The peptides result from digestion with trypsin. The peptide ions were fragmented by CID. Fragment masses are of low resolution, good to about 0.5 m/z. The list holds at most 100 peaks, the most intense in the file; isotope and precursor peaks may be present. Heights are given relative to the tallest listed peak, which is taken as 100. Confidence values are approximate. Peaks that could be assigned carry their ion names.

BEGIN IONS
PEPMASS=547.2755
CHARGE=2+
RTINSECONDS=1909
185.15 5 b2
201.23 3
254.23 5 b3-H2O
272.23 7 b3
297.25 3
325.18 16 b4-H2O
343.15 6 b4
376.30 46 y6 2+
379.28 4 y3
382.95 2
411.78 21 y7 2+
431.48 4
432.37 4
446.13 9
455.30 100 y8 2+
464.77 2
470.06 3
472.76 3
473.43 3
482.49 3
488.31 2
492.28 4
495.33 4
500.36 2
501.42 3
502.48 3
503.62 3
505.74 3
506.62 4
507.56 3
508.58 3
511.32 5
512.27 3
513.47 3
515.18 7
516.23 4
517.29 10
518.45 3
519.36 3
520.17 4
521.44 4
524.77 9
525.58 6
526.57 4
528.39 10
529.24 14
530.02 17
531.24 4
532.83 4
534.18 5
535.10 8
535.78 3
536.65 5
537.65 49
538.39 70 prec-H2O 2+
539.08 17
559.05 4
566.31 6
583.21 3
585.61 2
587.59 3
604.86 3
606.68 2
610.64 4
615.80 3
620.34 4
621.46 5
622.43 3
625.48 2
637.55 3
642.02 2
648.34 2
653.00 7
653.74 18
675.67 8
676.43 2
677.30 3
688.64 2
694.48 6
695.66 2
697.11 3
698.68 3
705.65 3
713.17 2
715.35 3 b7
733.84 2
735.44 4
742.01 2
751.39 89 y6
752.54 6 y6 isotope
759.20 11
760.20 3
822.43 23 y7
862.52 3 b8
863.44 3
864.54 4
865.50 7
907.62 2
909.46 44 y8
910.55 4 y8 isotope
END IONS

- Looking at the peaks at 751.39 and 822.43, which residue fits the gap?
  A difference of 71.04 is observed; it matches alanine (A), residue mass 71.04.

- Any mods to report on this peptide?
  Yes. To be listed: oxidation on M7.

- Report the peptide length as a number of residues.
  Its length is 10 residues.

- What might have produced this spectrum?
  AISAPQM(ox)FGR (99%)

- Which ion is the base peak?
  What appears at m/z 455.30 is y8 2+, namely the last 8 residues (SAPQMFGR), charge 2+.

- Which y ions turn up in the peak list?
  y3, y6, y7 and y8.

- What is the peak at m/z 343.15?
  m/z 343.15 = b4; the first 4 residues (AISA), charge 1+.